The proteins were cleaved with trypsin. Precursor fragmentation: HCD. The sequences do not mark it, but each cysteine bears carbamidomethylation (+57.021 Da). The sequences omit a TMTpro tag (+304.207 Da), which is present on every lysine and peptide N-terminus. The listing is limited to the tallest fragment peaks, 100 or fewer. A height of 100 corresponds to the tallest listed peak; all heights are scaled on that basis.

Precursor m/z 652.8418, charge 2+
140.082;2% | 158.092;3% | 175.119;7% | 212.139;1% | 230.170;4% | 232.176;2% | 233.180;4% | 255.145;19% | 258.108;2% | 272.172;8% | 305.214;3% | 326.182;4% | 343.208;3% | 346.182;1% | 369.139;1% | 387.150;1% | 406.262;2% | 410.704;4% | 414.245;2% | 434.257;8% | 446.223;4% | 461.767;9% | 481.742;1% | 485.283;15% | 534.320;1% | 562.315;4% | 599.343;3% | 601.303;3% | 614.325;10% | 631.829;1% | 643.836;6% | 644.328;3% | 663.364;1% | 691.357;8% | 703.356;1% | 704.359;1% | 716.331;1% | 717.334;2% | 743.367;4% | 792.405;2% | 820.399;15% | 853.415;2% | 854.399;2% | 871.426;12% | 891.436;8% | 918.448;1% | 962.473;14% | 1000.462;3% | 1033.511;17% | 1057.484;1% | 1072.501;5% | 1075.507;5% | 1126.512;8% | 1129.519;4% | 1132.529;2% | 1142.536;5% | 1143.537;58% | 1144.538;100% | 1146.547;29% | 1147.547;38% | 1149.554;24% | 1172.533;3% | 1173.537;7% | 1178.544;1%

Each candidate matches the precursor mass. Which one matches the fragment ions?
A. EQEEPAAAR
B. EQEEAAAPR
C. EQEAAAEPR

Option B. b and y ions that find a matching peak: 9 for A, 15 for B and 9 for C.

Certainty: 99%
Labelled peaks: {"y1": 175.119, "y2": 272.172, "y3": 343.208, "y4": 414.245, "y5": 485.283, "y6": 614.325, "y7": 743.367, "y8": 871.426, "b1": 434.257, "b2": 562.315, "b3": 691.357, "b4": 820.399, "b5": 891.436, "b6": 962.473, "b7": 1033.511, "y1-NH3": 158.092, "y2-NH3": 255.145, "y3-NH3": 326.182, "y8-H2O": 853.415, "y8-NH3": 854.399, "a1": 406.262, "a2": 534.320, "a3": 663.364, "a4": 792.405, "parent-H2O++": 643.836, "parent-NH3++": 644.328, "internal QEE-H2O": 369.139, "internal QEE": 387.150, "tag ion": 305.214}